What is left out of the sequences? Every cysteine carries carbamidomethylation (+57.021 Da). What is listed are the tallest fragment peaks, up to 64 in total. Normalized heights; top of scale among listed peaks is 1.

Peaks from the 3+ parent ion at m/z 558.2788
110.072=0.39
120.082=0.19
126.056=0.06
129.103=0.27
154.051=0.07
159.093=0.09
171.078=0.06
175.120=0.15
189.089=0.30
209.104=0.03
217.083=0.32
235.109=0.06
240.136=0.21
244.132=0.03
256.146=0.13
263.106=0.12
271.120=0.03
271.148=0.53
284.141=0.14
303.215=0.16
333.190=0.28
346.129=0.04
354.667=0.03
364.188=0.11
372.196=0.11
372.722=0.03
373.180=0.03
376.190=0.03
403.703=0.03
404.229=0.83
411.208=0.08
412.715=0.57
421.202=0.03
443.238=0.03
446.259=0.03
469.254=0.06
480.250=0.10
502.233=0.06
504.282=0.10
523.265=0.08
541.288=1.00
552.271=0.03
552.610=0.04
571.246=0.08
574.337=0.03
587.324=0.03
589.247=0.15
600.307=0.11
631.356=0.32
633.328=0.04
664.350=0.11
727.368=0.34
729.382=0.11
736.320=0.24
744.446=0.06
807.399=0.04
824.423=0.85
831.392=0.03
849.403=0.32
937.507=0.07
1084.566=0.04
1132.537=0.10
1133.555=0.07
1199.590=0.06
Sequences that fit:
1) SEEKDFLPWHAASR (prob. 99%)
Taxon: Homo sapiens | Order not shown by the fragments: S1-E2, A12-S13
Explained peaks:
110.072=0.39 imm(H)
120.082=0.19 imm(F)
126.056=0.06 none
129.103=0.27 none
154.051=0.07 none
159.093=0.09 imm(W)
171.078=0.06 none
175.120=0.15 y1
189.089=0.30 a2
209.104=0.03 int(HA)
217.083=0.32 b2
235.109=0.06 int(DF-CO)
240.136=0.21 none
244.132=0.03 int(KD)
256.146=0.13 int(PW-CO)
263.106=0.12 int(DF)
271.120=0.03 none
271.148=0.53 y5(2+)
284.141=0.14 int(PW)
303.215=0.16 none
333.190=0.28 y3
346.129=0.04 b3
354.667=0.03 none
364.188=0.11 y6(2+)
372.196=0.11 none
372.722=0.03 none
373.180=0.03 none
376.190=0.03 int(DFL)
403.703=0.03 none
404.229=0.83 y4
411.208=0.08 none
412.715=0.57 y7(2+)
421.202=0.03 int(PWH)
443.238=0.03 y11(3+)
446.259=0.03 none
469.254=0.06 y8(2+)
480.250=0.10 none
502.233=0.06 none
504.282=0.10 int(KDFL)
523.265=0.08 none
541.288=1.00 y5
552.271=0.03 p-H2O(3+)
552.610=0.04 p-H2O(3+) M+1
571.246=0.08 b5-H2O
574.337=0.03 none
587.324=0.03 none
589.247=0.15 b5
600.307=0.11 y10(2+)
631.356=0.32 none
633.328=0.04 none
664.350=0.11 y11(2+)
727.368=0.34 y6
729.382=0.11 none
736.320=0.24 b6
744.446=0.06 none
807.399=0.04 y7-NH3
824.423=0.85 y7
831.392=0.03 b7-H2O
849.403=0.32 b7
937.507=0.07 y8
1084.566=0.04 y9
1132.537=0.10 b9
1133.555=0.07 none
1199.590=0.06 none

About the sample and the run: The sample derives from Homo sapiens. Fragmentation mode: HCD.